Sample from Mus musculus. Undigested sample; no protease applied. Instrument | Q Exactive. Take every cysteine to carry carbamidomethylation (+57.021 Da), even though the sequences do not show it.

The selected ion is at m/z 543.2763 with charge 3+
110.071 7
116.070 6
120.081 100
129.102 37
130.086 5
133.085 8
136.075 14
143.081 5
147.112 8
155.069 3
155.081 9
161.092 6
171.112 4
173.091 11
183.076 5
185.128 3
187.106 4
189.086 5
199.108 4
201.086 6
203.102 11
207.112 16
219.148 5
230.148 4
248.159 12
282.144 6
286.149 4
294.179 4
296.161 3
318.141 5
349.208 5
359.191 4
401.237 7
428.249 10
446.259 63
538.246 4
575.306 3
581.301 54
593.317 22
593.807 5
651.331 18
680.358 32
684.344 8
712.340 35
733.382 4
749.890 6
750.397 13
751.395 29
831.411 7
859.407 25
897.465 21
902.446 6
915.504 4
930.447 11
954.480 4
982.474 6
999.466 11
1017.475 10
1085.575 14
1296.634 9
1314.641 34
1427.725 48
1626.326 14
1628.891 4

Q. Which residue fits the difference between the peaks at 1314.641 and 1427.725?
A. It works out to 113.084, which fits leucine or isoleucine (L/I) (residue mass 113.084).

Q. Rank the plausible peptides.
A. EALERMFASFPTTK
Match confidence: 99%
Could also be: none in contention

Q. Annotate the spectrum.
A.
  147.112 y1 +K
  248.159 y2 +T
  349.208 y3 +T
  446.259 y4 +P
  680.358 y6 +SF
  751.395 y7 +A
  1314.641 y11
  1427.725 y12 +L
  749.890 y13(2+) +A
  201.086 b2 +EA
  129.102 y1-H2O
  130.086 y1-NH3
  230.148 y2-H2O
  116.070 y2-NH3(2+)
  428.249 y4-H2O
  733.382 y7-H2O
  1296.634 y11-H2O
  183.076 b2-H2O
  296.161 b3-H2O
  581.301 b5-H2O
  712.340 b6-H2O
  859.407 b7-H2O
  930.447 b8-H2O
  1017.475 b9-H2O
  173.091 a2
  171.112 internal PT-CO
  185.128 internal AL
  199.108 internal PT
  203.102 internal TT
  286.149 internal ER
  120.081 Imm-F

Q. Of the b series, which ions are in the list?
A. b2.

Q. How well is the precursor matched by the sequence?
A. -0.3 ppm, based on a calculated m/z of 543.2765.

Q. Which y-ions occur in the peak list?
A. y1, y2, y3, y4, y6, y7, y11, y12 and y13.